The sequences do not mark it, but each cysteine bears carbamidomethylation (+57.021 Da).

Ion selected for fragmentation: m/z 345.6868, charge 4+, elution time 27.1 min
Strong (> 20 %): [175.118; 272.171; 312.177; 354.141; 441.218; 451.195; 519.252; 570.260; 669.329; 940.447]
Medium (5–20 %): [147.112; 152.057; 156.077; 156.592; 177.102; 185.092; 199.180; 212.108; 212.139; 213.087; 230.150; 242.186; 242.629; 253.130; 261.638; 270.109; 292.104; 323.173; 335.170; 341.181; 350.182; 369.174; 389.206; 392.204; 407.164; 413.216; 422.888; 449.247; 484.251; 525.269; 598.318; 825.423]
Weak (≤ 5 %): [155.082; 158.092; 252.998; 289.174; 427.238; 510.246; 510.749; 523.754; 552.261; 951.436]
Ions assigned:
m/z 175.118: y1
m/z 312.177: y2
m/z 156.592: y2²⁺
m/z 441.218: y3
m/z 570.260: y4
m/z 669.329: y5
m/z 335.170: y5²⁺
m/z 825.423: y7
m/z 413.216: y7²⁺
m/z 940.447: y8
m/z 519.252: y9²⁺
m/z 389.206: y10³⁺
m/z 422.888: y11³⁺
m/z 158.092: y1-NH3
m/z 212.108: y3-H2O²⁺
m/z 510.246: y9-H2O²⁺
m/z 510.749: y9-NH3²⁺
m/z 341.181: prec-H2O⁴⁺
m/z 185.092: PD-CO internal
m/z 212.139: TK-H2O internal
m/z 213.087: PD internal
m/z 230.150: TK internal
m/z 270.109: PDG internal
m/z 369.174: PDGV internal
Rank 1: ITKPDGVVEEHR
Conf.: 99%
Modifications: none
Theoretical neutral mass: 1378.7205 Da
From protein: HCLS1-associated protein X-1 (Hax1, A0A3L7IGC1)
Residues: 214-225
Residues whose order the peaks leave open: G6-V7

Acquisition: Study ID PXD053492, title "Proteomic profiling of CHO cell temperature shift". In terms of species, the sample is from Cricetulus griseus. The sample: strain: CHO-K1 (monoclonal antibody producing); material: cells; medium: SFM-II; treatment: 37 °C (no shift). Proteolysis was carried out with trypsin. Spectra were recorded on Orbitrap Eclipse using HCD fragmentation.